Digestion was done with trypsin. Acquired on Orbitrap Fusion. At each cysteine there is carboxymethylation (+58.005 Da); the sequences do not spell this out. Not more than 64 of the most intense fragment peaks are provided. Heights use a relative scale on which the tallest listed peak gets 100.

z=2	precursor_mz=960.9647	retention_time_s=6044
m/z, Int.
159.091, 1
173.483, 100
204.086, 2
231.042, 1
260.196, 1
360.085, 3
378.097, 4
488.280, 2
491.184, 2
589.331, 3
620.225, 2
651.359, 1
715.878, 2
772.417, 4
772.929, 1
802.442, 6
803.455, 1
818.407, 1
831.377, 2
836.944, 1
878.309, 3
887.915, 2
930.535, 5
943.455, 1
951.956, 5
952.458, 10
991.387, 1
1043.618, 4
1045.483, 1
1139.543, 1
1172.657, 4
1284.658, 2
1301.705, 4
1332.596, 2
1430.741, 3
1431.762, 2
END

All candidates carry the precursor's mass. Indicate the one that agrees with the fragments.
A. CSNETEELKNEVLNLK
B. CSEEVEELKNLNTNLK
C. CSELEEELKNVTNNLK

C. Ion matches (b and y): 4 for A, 8 for B and 21 for C.

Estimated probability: 0.99
Peak identities: b2-H2O 231.042 | y2 260.196 | b3-H2O 360.085 | b3 378.097 | y4 488.280 | b4 491.184 | y5 589.331 | b5 620.225 | y11++ 651.359 | y12++ 715.878 | y13++ 772.417 | y7 802.442 | b14++ 831.377 | y14++ 836.944 | b7 878.309 | b15++ 887.915 | y8 930.535 | precursor-H2O++ 951.956 | precursor-NH3++ 952.458 | b8 991.387 | y9 1043.618 | y10 1172.657 | y11-NH3 1284.658 | y11 1301.705 | b11 1332.596 | y12 1430.741